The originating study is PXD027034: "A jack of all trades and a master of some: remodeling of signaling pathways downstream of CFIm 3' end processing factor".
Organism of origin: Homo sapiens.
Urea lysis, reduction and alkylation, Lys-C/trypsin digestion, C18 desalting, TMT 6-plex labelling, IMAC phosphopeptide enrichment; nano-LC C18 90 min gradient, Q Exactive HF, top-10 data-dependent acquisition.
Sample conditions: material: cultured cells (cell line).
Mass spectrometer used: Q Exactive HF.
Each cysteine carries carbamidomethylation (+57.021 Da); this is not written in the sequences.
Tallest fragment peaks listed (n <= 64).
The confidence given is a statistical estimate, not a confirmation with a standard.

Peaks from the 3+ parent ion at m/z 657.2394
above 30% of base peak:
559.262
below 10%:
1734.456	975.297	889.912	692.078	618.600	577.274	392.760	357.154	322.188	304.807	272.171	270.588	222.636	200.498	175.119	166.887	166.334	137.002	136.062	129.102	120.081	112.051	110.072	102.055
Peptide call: no confident match
Neutral mass: 1968.696 Da